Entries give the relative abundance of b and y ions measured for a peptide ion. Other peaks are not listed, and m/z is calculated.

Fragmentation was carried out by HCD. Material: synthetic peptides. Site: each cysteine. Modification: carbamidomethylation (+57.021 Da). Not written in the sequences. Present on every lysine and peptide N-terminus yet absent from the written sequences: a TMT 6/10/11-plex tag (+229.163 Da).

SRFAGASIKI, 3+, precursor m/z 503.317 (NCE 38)
m=132.102;h=6 [y1]
m=237.155;h=27 [b2++]
m=310.690;h=4 [b3++]
m=317.202;h=2 [b1]
m=346.208;h=5 [b4++]
m=374.719;h=8 [b5++]
m=410.237;h=9 [b6++]
m=453.753;h=26 [b7++]
m=473.303;h=4 [b2]
m=489.360;h=100 [y2]
m=510.295;h=17 [b8++]
m=596.374;h=6 [y9++]
m=602.444;h=21 [y3]
m=620.372;h=18 [b3]
m=688.924;h=2 [b9++]
m=689.476;h=28 [y4]
m=691.409;h=4 [b4]
m=748.430;h=3 [b5]
m=760.513;h=7 [y5]
m=817.534;h=11 [y6]
m=819.467;h=3 [b6]
m=906.500;h=10 [b7]
m=1019.584;h=9 [b8]
m=1035.640;h=4 [y8]

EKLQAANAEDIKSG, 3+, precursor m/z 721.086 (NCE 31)
m=358.739;h=11 [b2++]
m=359.213;h=11 [b1]
m=415.281;h=17 [b3++]
m=479.310;h=83 [b4++]
m=514.829;h=78 [b5++]
m=520.329;h=39 [y3]
m=550.347;h=72 [b6++]
m=607.369;h=94 [b7++]
m=633.413;h=56 [y4]
m=642.887;h=50 [b8++]
m=707.409;h=50 [b9++]
m=748.440;h=33 [y5]
m=764.922;h=100 [b10++]
m=821.464;h=11 [b11++]
m=877.483;h=33 [y6]
m=948.520;h=22 [y7]
m=1062.563;h=22 [y8]
m=1099.688;h=6 [b6]
m=1133.600;h=11 [y9]
m=1204.637;h=11 [y10]

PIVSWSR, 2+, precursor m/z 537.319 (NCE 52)
m=175.119;h=100 [y1]
m=262.151;h=20 [y2]
m=327.223;h=9 [b1]
m=440.307;h=87 [b2]
m=448.230;h=9 [y3]
m=535.262;h=12 [y4]
m=539.375;h=40 [b3]
m=626.407;h=20 [b4]
m=634.331;h=8 [y5]
m=747.415;h=3 [y6]

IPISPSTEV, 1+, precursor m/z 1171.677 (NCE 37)
m=247.129;h=2 [y2]
m=343.254;h=100 [b1]
m=348.177;h=5 [y3]
m=435.209;h=2 [y4]
m=440.307;h=18 [b2]
m=532.261;h=22 [y5]
m=553.391;h=21 [b3]
m=619.293;h=7 [y6]
m=640.423;h=15 [b4]
m=824.508;h=1 [b6]
m=829.430;h=4 [y8]
m=1054.598;h=1 [b8]

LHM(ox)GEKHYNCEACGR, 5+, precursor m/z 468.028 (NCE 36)
m=175.119;h=40 [y1]
m=196.589;h=3 [y3++]
m=232.140;h=41 [y2]
m=240.660;h=34 [b2++]
m=314.178;h=11 [b3++]
m=343.254;h=57 [b1]
m=390.895;h=15 [b6+++]
m=392.171;h=94 [y3]
m=407.210;h=6 [b5++]
m=436.581;h=40 [b7+++]
m=463.208;h=100 [y4]
m=480.313;h=36 [b2]
m=490.936;h=6 [b8+++]
m=528.950;h=20 [b9+++]
m=585.839;h=16 [b6++]
m=592.251;h=27 [y5]
m=752.281;h=22 [y6]
m=866.324;h=13 [y7]
m=1029.388;h=6 [y8]

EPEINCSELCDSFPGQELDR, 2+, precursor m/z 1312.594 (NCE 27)
m=175.119;h=65 [y1]
m=290.146;h=4 [y2]
m=359.213;h=100 [b1]
m=403.230;h=9 [y3]
m=532.273;h=4 [y4]
m=585.308;h=19 [b3]
m=660.331;h=2 [y5]
m=698.392;h=22 [b4]
m=717.353;h=3 [y6]
m=812.435;h=11 [b5]
m=814.405;h=50 [y7]
m=961.474;h=9 [y8]
m=972.466;h=6 [b6]
m=1048.506;h=74 [y9]
m=1059.498;h=3 [b7]
m=1133.491;h=31 [y19++]
m=1163.533;h=8 [y10]
m=1188.540;h=10 [b8]
m=1301.625;h=5 [b9]
m=1323.563;h=8 [y11]
m=1436.647;h=5 [y12]
m=1565.690;h=2 [y13]
m=1576.682;h=25 [b11]
m=1663.714;h=3 [b12]
m=1810.782;h=6 [b13]

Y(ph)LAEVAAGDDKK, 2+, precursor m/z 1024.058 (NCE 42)
m=376.276;h=36 [y1]
m=473.200;h=100 [b1]
m=546.327;h=3 [y6++]
m=581.845;h=5 [y7++]
m=586.284;h=47 [b2]
m=631.379;h=4 [y8++]
m=657.321;h=45 [b3]
m=695.901;h=2 [y9++]
m=733.534;h=75 [y2]
m=786.364;h=76 [b4]
m=787.961;h=2 [y11++]
m=848.561;h=33 [y3]
m=885.432;h=28 [b5]
m=956.469;h=18 [b6]
m=963.588;h=5 [y4]
m=1020.609;h=16 [y5]
m=1027.506;h=6 [b7]
m=1084.528;h=2 [b8]
m=1091.646;h=13 [y6]
m=1162.683;h=18 [y7]
m=1199.555;h=5 [b9]
m=1261.752;h=11 [y8]
m=1314.582;h=7 [b10]
m=1390.794;h=5 [y9]
m=1461.831;h=6 [y10]
m=1574.915;h=4 [y11]

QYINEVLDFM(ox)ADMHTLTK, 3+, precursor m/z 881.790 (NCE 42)
m=120.081;h=52 [Imm-F]
m=358.229;h=75 [b1]
m=376.276;h=83 [y1]
m=477.323;h=88 [y2]
m=521.292;h=72 [b2]
m=590.407;h=69 [y3]
m=634.376;h=61 [b3]
m=691.455;h=79 [y4]
m=748.419;h=51 [b4]
m=828.514;h=20 [y5]
m=877.462;h=100 [b5]
m=976.530;h=43 [b6]
m=1089.614;h=8 [b7]
m=1204.641;h=33 [b8]

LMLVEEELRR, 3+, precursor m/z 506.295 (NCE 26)
m=175.119;h=52 [y1]
m=222.656;h=62 [y3++]
m=287.177;h=48 [y4++]
m=331.220;h=3 [y2]
m=343.254;h=8 [b1]
m=351.698;h=100 [y5++]
m=416.220;h=9 [y6++]
m=444.304;h=6 [y3]
m=465.754;h=6 [y7++]
m=474.295;h=22 [b2]
m=573.347;h=7 [y4]
m=587.379;h=62 [b3]
m=587.816;h=13 [y9++]
m=671.884;h=86 [b9++]
m=686.447;h=32 [b4]
m=702.389;h=6 [y5]
m=815.490;h=46 [b5]
m=831.432;h=7 [y6]
m=944.532;h=17 [b6]
m=1073.575;h=16 [b7]

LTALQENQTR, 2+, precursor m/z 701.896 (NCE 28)
m=175.119;h=44 [y1]
m=276.167;h=9 [y2]
m=343.254;h=100 [b1]
m=404.225;h=7 [y3]
m=444.302;h=40 [b2]
m=515.339;h=37 [b3]
m=518.268;h=45 [y4]
m=628.423;h=39 [b4]
m=647.311;h=10 [y5]
m=756.482;h=30 [b5]
m=775.369;h=17 [y6]
m=885.524;h=29 [b6]
m=888.453;h=13 [y7]
m=959.490;h=18 [y8]
m=999.567;h=7 [b7]
m=1060.538;h=37 [y9]
m=1127.626;h=5 [b8]
m=1228.673;h=6 [b9]

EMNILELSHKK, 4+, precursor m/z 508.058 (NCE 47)
m=290.869;h=3 [y3+++]
m=319.880;h=1 [y4+++]
m=359.213;h=45 [b1]
m=367.270;h=14 [y2++]
m=376.276;h=26 [y1]
m=435.800;h=14 [y3++]
m=479.316;h=23 [y4++]
m=490.253;h=42 [b2]
m=535.858;h=13 [y5++]
m=600.379;h=12 [y6++]
m=604.296;h=100 [b3]
m=656.921;h=3 [y7++]
m=713.463;h=4 [y8++]
m=717.380;h=21 [b4]
m=733.534;h=2 [y2]
m=830.464;h=3 [b5]
m=959.507;h=2 [b6]

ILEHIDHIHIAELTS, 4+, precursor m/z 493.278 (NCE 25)
m=106.050;h=22 [y1]
m=207.098;h=8 [y2]
m=361.724;h=5 [b4++]
m=418.266;h=2 [b5++]
m=446.589;h=9 [b9+++]
m=475.779;h=4 [b6++]
m=484.284;h=45 [b10+++]
m=507.963;h=17 [b11+++]
m=544.309;h=4 [b7++]
m=550.977;h=100 [b12+++]
m=585.381;h=3 [b3]
m=588.672;h=37 [b13+++]
m=600.851;h=4 [b8++]
m=622.354;h=12 [b14+++]
m=669.380;h=10 [b9++]
m=725.922;h=7 [b10++]
m=761.441;h=5 [b11++]
m=825.962;h=25 [b12++]
m=882.504;h=4 [b13++]
m=883.488;h=2 [y8]

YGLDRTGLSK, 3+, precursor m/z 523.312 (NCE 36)
m=232.158;h=1 [y2++]
m=288.700;h=1 [y3++]
m=376.276;h=34 [y1]
m=393.234;h=15 [b1]
m=417.737;h=33 [b5++]
m=445.785;h=92 [y6++]
m=450.255;h=18 [b2]
m=463.308;h=100 [y2]
m=468.261;h=4 [b6++]
m=496.772;h=5 [b7++]
m=503.298;h=3 [y7++]
m=553.314;h=3 [b8++]
m=559.840;h=3 [y8++]
m=563.339;h=29 [b3]
m=576.392;h=20 [y3]
m=588.351;h=36 [y9++]
m=596.830;h=10 [b9++]
m=633.413;h=50 [y4]
m=678.366;h=73 [b4]
m=734.461;h=46 [y5]